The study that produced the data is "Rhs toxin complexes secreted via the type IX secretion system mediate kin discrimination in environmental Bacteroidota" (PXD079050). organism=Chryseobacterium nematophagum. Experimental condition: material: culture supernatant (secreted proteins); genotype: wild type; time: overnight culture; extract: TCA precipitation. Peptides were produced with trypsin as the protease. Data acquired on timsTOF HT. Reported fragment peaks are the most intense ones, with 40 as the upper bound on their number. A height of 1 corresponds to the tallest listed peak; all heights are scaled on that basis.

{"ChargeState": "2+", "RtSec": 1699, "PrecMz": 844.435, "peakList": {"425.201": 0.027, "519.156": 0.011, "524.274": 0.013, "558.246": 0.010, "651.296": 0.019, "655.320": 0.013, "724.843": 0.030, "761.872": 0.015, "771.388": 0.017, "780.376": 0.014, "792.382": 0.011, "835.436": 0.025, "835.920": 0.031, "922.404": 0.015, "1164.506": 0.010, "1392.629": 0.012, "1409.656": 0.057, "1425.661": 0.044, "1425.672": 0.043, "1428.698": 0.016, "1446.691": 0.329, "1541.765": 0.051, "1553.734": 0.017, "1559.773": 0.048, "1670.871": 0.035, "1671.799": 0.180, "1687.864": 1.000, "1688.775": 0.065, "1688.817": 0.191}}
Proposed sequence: KLPGKGWEHMVYDK 99%
Modified residues: none
Chemical formula: C78H118N20O20S
Monoisotopic mass: 1686.8552 Da
Matched intensity: 68%
Bonds covered: 8 of 13
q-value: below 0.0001
Identified fragments: 425.201: y3 | 524.274: y4 | 655.320: y5 | 771.388: b13(2+) | 780.376: y13(2+) | 792.382: y6 | 835.436: parent-H2O(2+) | 835.920: parent-NH3(2+) | 1164.506: y9 | 1428.698: y12-H2O | 1446.691: y12 | 1541.765: b13 | 1559.773: y13 | 1687.864: parent